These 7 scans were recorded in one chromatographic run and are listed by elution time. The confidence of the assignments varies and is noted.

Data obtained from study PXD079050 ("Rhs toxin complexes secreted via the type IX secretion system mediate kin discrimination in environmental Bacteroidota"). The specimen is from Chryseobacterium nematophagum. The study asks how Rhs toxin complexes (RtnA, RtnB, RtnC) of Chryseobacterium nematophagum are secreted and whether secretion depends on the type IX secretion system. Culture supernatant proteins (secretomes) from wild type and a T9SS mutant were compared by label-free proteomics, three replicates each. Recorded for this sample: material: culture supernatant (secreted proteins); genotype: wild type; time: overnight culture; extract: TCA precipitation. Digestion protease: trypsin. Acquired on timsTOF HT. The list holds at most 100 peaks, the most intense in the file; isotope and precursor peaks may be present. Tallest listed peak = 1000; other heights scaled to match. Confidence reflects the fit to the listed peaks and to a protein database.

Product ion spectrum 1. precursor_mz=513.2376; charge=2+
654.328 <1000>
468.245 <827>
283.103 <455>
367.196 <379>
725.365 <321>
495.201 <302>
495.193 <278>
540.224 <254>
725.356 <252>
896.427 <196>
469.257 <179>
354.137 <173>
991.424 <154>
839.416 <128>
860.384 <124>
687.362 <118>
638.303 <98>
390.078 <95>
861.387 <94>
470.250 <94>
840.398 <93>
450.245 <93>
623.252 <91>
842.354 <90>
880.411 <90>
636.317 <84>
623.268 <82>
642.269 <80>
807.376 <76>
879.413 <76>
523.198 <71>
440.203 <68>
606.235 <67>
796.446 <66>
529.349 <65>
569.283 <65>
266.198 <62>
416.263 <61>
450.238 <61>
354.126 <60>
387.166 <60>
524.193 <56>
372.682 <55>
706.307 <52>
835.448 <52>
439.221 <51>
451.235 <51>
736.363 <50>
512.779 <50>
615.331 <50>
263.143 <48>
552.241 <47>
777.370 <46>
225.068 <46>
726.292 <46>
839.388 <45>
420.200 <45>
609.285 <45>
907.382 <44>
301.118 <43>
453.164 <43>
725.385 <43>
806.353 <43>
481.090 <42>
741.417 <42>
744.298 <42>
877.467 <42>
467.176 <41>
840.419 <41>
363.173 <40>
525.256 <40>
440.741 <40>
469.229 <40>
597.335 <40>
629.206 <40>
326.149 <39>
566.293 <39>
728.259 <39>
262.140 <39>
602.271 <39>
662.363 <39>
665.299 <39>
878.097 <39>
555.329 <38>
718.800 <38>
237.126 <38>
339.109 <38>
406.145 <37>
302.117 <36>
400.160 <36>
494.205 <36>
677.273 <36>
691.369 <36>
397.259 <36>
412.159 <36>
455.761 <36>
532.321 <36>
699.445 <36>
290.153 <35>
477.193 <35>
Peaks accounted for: 367.20 (y3+); 468.25 (y4+); 654.33 (y5+); 725.37 (y6+); 839.42 (y7+); 420.20 (y7++); 896.43 (y8+); 301.12 (b3+); 450.24 (y4-H2O+); 636.32 (y5-H2O+); 879.41 (y8-NH3+); 440.20 (y8-NH3++); 283.10 (b3-H2O+); 354.14 (b4-H2O+); 540.22 (b5-H2O+); 840.42 (y7+ isotope)
Call: EGNAWTYGK, probability 99%

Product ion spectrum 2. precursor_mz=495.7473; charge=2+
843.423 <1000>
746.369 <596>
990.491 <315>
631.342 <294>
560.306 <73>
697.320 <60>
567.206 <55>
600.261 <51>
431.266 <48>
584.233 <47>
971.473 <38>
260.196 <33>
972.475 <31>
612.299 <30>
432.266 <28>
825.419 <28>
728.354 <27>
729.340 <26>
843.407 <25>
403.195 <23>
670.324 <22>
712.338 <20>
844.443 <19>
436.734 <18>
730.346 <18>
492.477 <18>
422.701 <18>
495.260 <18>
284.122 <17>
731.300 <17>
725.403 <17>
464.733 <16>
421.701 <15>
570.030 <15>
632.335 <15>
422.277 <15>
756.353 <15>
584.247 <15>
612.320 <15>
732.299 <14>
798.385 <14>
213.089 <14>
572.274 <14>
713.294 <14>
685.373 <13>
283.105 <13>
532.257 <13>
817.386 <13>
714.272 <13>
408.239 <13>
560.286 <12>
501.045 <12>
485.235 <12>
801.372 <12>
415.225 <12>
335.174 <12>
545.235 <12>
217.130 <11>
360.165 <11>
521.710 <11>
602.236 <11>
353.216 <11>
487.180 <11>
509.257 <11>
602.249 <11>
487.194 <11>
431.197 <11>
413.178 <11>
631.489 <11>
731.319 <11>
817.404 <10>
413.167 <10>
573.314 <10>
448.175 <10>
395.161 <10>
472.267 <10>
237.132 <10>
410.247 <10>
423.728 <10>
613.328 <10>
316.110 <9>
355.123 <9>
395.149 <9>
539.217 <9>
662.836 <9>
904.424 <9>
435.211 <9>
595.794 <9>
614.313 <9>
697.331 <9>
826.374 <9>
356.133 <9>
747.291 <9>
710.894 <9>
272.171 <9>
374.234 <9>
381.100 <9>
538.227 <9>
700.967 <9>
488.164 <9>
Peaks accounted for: 260.20 (y2+); 431.27 (y4+); 560.31 (y5+); 631.34 (y6+); 746.37 (y7+); 843.42 (y8+); 431.20 (b4+); 731.30 (b7+); 614.31 (y6-NH3+); 728.35 (y7-H2O+); 729.34 (y7-NH3+); 825.42 (y8-H2O+); 413.18 (b4-H2O+); 713.29 (b7-H2O+); 714.27 (b7-NH3+); 826.37 (b8-H2O+); 990.49 (p+); 213.09 (int(PD)); 284.12 (int(PDA)); 413.17 (int(PDAE)); 584.23 (int(PDAEGN)); 432.27 (y4+ isotope); 730.35 (y7-NH3+ isotope); 732.30 (b7+ isotope)
Call: FPDAEGNIK, probability 99%

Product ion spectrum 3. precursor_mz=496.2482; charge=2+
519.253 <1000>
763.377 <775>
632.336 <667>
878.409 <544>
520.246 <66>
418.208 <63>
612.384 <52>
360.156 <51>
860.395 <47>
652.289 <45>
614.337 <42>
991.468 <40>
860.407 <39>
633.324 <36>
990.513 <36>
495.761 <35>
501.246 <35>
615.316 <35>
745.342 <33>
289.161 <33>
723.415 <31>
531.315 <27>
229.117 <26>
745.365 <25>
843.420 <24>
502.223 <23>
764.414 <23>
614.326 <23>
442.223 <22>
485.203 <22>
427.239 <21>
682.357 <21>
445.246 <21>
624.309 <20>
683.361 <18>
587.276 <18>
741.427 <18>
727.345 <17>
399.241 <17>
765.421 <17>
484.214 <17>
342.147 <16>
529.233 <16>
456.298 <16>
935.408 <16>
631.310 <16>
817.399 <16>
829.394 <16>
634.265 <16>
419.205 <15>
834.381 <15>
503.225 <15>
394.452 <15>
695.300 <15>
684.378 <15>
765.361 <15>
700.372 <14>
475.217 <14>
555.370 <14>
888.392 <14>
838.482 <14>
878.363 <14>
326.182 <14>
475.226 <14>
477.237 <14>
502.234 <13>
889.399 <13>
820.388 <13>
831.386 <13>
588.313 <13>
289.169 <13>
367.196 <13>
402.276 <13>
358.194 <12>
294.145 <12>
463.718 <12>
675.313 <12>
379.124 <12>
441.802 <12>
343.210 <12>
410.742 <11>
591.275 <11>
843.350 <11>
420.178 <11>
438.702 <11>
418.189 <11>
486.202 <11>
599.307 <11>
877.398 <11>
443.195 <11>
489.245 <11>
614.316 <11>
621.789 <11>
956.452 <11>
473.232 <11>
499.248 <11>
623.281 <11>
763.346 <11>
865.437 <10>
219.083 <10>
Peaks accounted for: 289.16 (y2+); 418.21 (y3+); 519.25 (y4+); 632.34 (y5+); 763.38 (y6+); 878.41 (y7+); 229.12 (b2+); 360.16 (b3+); 501.25 (y4-H2O+); 502.22 (y4-NH3+); 614.33 (y5-H2O+); 615.32 (y5-NH3+); 745.37 (y6-H2O+); 860.40 (y7-H2O+); 342.15 (b3-H2O+); 475.23 (int(MITE)); 503.23 (y4-NH3+ isotope)
Call: LDMITENR, probability 99%

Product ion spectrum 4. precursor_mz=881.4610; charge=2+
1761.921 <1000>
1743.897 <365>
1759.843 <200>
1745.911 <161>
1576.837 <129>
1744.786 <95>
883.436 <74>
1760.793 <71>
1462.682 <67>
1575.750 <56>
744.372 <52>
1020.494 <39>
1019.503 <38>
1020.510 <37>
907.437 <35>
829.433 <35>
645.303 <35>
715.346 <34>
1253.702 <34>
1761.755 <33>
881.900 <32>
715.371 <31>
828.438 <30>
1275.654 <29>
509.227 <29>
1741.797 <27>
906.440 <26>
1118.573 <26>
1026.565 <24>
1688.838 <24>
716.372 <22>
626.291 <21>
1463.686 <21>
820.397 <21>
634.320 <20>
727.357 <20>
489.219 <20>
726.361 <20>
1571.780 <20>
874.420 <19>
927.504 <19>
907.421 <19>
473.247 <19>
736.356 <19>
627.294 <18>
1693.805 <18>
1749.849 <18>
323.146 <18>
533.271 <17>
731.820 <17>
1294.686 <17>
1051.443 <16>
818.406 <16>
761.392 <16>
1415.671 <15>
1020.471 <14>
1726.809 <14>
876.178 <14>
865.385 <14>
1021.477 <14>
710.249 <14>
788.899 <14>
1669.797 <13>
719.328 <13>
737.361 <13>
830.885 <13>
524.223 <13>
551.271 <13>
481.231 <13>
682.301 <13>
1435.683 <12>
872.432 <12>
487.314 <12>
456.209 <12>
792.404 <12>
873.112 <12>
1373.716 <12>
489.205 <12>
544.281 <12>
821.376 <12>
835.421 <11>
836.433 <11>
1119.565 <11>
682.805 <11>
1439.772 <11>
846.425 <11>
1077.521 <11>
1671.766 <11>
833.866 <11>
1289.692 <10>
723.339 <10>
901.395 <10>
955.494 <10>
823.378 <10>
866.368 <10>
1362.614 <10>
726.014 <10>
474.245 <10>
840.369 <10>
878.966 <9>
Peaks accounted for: 473.25 (y4+); 544.28 (y5+); 715.35 (y7+); 828.44 (y8+); 927.50 (y9+); 1026.57 (y10+); 1253.70 (y13+); 1439.77 (y14+); 1576.84 (y15+); 323.15 (b3+); 509.23 (b4+); 736.36 (b7+); 835.42 (b8+); 1289.69 (b13+); 719.33 (b7-NH3+); 818.41 (b8-NH3+); 481.23 (a4+); 1761.92 (p+); 737.36 (b7+ isotope)
Call: QGHWGGLVVLGNAPSNR, probability 90%
Apparently also in the isolation window: NWTNNNISWTATDAR [z=2] - 533.27 (y5+); 634.32 (y6+); 820.40 (y7+); 1020.51 (y9+); 1463.69 (y13+)

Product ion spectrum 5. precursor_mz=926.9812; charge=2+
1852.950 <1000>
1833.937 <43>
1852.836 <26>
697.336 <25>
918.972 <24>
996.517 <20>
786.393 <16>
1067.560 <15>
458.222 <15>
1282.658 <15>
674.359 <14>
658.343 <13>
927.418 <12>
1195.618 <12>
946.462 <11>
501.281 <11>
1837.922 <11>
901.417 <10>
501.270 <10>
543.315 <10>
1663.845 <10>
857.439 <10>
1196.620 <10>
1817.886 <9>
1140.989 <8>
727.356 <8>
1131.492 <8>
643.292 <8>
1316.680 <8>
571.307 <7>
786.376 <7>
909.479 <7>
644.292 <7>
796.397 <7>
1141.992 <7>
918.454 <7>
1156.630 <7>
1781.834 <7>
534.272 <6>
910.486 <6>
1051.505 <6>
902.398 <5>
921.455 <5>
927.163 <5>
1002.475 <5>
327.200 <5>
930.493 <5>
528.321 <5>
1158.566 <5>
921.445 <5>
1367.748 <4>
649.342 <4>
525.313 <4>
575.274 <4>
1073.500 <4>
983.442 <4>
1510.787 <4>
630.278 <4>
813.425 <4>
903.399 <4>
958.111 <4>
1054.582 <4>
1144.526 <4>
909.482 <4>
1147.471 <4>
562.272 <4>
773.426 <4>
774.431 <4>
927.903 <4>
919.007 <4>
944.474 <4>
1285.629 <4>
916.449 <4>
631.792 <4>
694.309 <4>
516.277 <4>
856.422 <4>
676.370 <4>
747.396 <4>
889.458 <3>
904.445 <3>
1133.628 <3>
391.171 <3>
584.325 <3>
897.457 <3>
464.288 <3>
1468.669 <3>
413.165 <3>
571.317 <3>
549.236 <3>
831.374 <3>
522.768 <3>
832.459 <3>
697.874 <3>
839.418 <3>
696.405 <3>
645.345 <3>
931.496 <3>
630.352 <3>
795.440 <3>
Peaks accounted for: 534.27 (y4+); 697.34 (y5+); 796.40 (y6+); 909.48 (y7+); 996.52 (y8+); 1067.56 (y9+); 1195.62 (y10+); 1282.66 (y11+); 1510.79 (y13+); 458.22 (b4+); 571.31 (b5+); 658.34 (b6+); 786.39 (b7+); 857.44 (b8+); 944.47 (b9+); 1156.63 (b11+); 839.42 (b8-H2O+); 543.32 (a5+); 630.35 (a6+); 918.45 (p-NH3++); 1852.95 (p+); 1196.62 (y10+ isotope)
Call: KVDDLSQASLVYLMDR, probability 90%

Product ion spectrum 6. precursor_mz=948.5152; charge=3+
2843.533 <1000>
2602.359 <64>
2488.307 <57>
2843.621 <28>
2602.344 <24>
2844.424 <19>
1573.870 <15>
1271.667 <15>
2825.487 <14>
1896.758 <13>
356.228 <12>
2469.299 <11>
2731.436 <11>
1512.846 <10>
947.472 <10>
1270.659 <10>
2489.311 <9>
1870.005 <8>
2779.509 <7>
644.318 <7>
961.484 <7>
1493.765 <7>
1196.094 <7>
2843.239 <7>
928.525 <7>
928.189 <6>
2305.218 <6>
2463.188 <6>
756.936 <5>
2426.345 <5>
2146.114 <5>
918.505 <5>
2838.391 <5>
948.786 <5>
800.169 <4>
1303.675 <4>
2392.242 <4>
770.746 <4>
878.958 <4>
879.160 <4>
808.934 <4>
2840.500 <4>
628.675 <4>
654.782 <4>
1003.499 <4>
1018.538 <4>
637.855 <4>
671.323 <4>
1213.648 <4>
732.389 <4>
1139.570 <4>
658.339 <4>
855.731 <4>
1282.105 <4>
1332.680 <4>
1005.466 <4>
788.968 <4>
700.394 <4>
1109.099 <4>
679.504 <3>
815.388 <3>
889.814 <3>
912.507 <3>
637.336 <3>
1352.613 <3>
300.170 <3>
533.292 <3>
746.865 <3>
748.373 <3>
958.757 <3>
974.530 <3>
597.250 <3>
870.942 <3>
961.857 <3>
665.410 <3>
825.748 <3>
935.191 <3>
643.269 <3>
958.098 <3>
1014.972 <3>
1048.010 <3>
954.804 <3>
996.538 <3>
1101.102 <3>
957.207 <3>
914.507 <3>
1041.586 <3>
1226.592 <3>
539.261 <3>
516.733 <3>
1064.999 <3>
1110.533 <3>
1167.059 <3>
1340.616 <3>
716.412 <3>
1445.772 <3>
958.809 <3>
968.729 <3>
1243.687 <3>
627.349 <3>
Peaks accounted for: 1018.54 (y8+); 1271.67 (y11+); 700.39 (y12++); 1512.85 (y13+); 756.94 (y13++); 878.96 (y15++); 1870.01 (y16+); 2146.11 (y18+); 1109.10 (y19++); 2488.31 (y22+); 2602.34 (y23+); 356.23 (b3+); 627.35 (b6+); 974.53 (b9+); 1101.10 (b20++); 2843.53 (p+); 2489.31 (y22+ isotope)
Call: IKNPSSALYLEDLKPGVYVITFTM[+15.9949]K, probability 60% or something else, probability 40%

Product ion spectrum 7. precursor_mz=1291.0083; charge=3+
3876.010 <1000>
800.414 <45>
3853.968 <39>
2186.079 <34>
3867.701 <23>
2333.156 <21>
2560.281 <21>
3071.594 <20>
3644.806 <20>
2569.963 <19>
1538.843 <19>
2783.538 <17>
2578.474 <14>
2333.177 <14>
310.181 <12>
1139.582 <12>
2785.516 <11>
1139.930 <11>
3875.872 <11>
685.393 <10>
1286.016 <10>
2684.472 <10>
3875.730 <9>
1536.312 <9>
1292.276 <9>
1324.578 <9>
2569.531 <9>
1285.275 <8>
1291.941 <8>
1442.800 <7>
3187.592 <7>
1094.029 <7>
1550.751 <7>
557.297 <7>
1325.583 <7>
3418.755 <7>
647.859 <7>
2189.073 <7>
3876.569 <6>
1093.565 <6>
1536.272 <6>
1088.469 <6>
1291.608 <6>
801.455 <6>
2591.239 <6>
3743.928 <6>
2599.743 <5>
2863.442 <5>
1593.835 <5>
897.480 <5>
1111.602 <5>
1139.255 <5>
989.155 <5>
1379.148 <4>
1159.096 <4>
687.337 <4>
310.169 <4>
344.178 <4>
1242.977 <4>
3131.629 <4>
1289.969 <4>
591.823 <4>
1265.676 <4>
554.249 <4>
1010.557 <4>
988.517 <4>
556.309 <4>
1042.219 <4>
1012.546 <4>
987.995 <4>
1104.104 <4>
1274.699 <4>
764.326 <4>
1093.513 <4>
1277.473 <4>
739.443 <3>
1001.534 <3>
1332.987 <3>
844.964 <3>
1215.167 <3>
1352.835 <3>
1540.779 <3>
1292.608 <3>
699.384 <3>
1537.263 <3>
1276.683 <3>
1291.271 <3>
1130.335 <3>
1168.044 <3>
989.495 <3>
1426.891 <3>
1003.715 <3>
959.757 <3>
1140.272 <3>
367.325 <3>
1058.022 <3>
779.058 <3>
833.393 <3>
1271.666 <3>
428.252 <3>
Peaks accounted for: 310.18 (y2+); 554.25 (y4+); 1088.47 (y9+); 1324.58 (y11+); 1550.75 (y13+); 833.39 (y14++); 988.00 (y17++); 2186.08 (y19+); 2333.16 (y20+); 2560.28 (y22+); 3071.59 (y27+); 1536.31 (y27++); 3644.81 (y32+); 557.30 (b5+); 685.39 (b6+); 800.41 (b7+); 897.48 (b8+); 1010.56 (b9+); 1111.60 (b10+); 556.31 (b10++); 1538.84 (b14+); 2684.47 (b24+); 2783.54 (b25+); 1442.80 (b26++); 647.86 (b12-NH3++); 988.52 (b18-H2O++); 1325.58 (y11+ isotope)
Call: LINDTKDPITSINLFPNPVIDILHVTNMTSEDYK, probability 60% or something else, probability 40%